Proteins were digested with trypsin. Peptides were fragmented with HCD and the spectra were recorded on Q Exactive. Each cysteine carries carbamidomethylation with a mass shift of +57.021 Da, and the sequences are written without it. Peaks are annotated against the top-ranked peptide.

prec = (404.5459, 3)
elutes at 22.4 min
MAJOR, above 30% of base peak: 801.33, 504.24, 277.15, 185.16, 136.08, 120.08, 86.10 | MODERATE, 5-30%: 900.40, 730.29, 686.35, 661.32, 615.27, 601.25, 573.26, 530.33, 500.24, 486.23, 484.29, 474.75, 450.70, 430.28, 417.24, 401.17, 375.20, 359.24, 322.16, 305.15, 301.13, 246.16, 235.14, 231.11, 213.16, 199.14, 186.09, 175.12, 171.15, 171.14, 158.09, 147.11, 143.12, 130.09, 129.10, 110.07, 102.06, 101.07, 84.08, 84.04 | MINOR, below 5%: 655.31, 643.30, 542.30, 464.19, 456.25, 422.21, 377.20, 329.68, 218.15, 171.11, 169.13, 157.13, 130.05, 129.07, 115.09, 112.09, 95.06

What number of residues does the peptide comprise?
The peptide has 10 residues.

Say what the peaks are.
84.04 -> imm(E-H2O), 86.10 -> imm(L/I), 102.06 -> imm(E), 110.07 -> imm(H), 112.09 -> imm(R-NH3), 158.09 -> y(1)-NH3, 175.12 -> y(1), 185.16 -> a(2), 213.16 -> b(2), 301.13 -> y(4)++, 401.17 -> y(6)++, 450.70 -> y(7)++, 464.19 -> y(3), 500.24 -> y(8)++, 601.25 -> y(4), 730.29 -> y(5), 801.33 -> y(6), 900.40 -> y(7)

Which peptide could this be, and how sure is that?
LVVVAEHCER (very strong)

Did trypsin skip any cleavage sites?
Zero.

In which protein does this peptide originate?
TBC domain-containing protein kinase-like protein (TBCK, Q8TEA7, Homo sapiens), residues 67 to 76; the same sequence is also encoded elsewhere (other genes: 1).

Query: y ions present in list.
y1, y3, y4, y5, y6, y7 and y8.

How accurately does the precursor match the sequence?
Calculation gives m/z 404.5449, hence an error of +2.5 ppm.